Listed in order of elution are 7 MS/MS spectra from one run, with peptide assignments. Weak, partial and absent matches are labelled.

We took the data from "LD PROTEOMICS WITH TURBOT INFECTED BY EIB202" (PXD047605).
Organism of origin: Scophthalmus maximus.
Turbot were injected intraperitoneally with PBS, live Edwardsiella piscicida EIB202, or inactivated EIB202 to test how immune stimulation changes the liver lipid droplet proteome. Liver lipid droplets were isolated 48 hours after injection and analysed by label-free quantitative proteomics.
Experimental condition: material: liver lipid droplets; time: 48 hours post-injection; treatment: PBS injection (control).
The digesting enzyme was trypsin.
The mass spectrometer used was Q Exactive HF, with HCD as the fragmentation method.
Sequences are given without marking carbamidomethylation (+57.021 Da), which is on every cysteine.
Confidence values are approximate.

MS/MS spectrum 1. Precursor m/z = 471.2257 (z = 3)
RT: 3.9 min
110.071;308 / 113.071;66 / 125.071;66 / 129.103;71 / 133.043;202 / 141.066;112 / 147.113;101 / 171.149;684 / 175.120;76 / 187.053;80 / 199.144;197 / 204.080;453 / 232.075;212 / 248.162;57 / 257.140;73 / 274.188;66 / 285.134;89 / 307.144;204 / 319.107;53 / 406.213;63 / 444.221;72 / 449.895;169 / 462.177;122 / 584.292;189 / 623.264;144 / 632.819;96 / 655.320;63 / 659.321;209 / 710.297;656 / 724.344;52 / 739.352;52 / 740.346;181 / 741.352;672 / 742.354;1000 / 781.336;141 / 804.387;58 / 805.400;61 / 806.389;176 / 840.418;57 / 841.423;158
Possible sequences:
  M[+15.9949]PPQHQLDHHR: high
Formula: C59H90N22O17S; Precursor mass error: -1.6 ppm; Intensity explained: 12%
Ion assignments: immonium H 110.071; y1 175.120; precursor-CH4SO^3+ 449.895; y9^2+ 584.292; y10^2+ 632.819; y6 805.400
Probable second peptide in the scan: CASGCVCK [z=2] - y1 147.113; b2 232.075; y2 307.144; b3 319.107; y3 406.213; y5 623.264; y6 710.297; y7 781.336

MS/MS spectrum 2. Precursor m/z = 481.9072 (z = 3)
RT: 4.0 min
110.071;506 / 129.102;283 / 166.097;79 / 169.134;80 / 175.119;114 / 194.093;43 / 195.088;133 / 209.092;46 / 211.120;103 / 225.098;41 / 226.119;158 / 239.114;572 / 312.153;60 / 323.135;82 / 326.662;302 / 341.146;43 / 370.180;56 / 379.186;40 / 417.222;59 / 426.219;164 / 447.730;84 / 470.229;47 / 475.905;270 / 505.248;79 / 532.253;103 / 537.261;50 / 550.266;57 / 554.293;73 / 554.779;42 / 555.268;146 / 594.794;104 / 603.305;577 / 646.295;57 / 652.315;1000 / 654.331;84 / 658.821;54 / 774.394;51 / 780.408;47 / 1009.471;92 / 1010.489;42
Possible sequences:
  HTPVDNKPEGGHR: very high
Formula: C60H94N22O20; Precursor mass error: -1.2 ppm; Intensity explained: 80%
Ion assignments: immonium H 110.071; y1 175.119; int. GH 195.088; a2 211.120; b2 239.114; int. PVD 312.153; y6^2+ 326.662; int. PEGG 341.146; b4-H2O 417.222; y4 426.219; y8^2+ 447.730; precursor-H2O^3+ 475.905; y9^2+ 505.248; b5-H2O 532.253; b5 550.266; int. PVDNK 554.293; y10^2+ 554.779; y5 555.268; y11-NH3^2+ 594.794; y11^2+ 603.305; b6-H2O 646.295; y6 652.315; b7-H2O 774.394; y7 780.408; y9 1009.471

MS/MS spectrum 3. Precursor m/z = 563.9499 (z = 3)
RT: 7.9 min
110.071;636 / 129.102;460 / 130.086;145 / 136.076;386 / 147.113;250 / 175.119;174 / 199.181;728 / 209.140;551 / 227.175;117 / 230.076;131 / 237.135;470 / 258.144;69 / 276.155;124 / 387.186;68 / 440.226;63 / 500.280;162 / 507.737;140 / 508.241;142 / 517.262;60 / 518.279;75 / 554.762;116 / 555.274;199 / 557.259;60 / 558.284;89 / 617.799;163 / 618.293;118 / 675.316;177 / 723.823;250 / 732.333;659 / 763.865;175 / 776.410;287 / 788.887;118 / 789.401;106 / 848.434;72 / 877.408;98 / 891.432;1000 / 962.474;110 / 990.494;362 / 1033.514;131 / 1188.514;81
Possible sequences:
  LINDSNANSDKIEEK: very high
Formula: C69H116N20O29; Precursor mass error: +3.6 ppm; Intensity explained: 39%
Ion assignments: y1-H2O 129.102; y1-NH3 130.086; y1 147.113; a2 199.181; b2 227.175; y2-H2O 258.144; y2 276.155; y3-H2O 387.186; y9^2+ 517.262; y4 518.279; y11^2+ 617.799; y12^2+ 675.316; y13-NH3^2+ 723.823; y13^2+ 732.333; y7 848.434; y8 962.474; y9 1033.514

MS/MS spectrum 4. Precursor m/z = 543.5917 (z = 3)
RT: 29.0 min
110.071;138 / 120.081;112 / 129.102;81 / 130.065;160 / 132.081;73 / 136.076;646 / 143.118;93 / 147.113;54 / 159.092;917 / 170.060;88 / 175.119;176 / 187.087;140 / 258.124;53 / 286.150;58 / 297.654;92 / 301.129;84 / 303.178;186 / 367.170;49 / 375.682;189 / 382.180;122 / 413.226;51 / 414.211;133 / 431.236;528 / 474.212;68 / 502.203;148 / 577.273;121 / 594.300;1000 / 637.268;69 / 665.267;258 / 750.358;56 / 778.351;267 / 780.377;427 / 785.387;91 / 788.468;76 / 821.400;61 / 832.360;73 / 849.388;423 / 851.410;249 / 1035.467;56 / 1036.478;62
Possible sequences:
  SNYHYLAWYQQR: very high
Formula: C76H101N21O20; Precursor mass error: +0.1 ppm; Intensity explained: 84%
Ion assignments: immonium H 110.071; immonium Y 136.076; immonium W 159.092; y1 175.119; int. AW 258.124; y2-NH3 286.150; y4^2+ 297.654; int. YH 301.129; y2 303.178; y5-NH3^2+ 382.180; y3-H2O 413.226; y3-NH3 414.211; y3 431.236; a4 474.212; b4 502.203; y4-NH3 577.273; y4 594.300; a5 637.268; b5 665.267; a6 750.358; b6 778.351; y5 780.377; b7-NH3 832.360; b7 849.388; y6 851.410; b8 1035.467; b8 isotope 1036.478

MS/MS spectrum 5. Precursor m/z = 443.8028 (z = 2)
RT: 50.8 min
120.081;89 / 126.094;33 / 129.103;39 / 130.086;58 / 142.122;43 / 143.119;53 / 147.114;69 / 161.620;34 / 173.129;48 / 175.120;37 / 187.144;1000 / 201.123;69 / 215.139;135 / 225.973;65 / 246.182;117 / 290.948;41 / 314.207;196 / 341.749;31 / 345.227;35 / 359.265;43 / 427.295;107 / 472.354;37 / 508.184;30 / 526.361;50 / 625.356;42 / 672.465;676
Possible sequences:
  TISLLIVK: very high
Formula: C42H79N9O11; Precursor mass error: +1.3 ppm; Intensity explained: 82%
Ion assignments: y1-H2O 129.103; y1-NH3 130.086; y1 147.114; int. IS-CO 173.129; a2 187.144; int. IS 201.123; b2 215.139; y2 246.182; int. ISL 314.207; y3 359.265; int. ISLL 427.295; y4 472.354; y6 672.465

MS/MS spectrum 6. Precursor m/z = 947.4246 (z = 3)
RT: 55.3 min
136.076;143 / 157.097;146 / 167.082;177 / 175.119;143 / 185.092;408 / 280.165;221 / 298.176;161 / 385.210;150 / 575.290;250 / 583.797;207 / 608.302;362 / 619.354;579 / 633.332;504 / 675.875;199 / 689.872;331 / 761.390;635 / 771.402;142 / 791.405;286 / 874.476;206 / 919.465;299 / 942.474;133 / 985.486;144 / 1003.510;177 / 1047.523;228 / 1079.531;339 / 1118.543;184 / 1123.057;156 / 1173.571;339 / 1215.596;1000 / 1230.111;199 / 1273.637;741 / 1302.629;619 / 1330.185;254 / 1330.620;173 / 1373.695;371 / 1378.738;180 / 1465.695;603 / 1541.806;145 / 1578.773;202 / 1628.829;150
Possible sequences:
  TEPM[+15.9949]AWNETGDLGLDM[+15.9949]GAQGDPLAYR: low
Ion assignments: immonium Y 136.076; y1 175.119; y5 619.354; y7 791.405; y8 919.465; y10 1047.523

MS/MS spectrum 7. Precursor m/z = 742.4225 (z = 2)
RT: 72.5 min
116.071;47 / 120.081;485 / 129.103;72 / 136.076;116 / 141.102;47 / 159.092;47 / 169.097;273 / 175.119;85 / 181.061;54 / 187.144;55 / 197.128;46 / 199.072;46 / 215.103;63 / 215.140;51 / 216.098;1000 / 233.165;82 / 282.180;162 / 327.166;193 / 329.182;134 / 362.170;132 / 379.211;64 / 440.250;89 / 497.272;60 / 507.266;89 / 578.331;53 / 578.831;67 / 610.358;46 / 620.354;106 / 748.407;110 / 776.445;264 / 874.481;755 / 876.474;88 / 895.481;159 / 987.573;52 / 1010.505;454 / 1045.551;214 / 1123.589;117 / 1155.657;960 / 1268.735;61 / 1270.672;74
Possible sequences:
  SQIPAIPILSSMAR: high
Formula: C65H114N18O19S; Precursor mass error: +5.1 ppm; Intensity explained: 54%
Ion assignments: int. PA-CO 141.102; int. PA 169.097; y1 175.119; b2-NH3 199.072; b2 216.098; int. IPA 282.180; b3 329.182; b5 497.272; y11^2+ 578.331; y11^2+ isotope 578.831; b6 610.358; y8 874.481; y9 987.573; y11 1155.657; y12 1268.735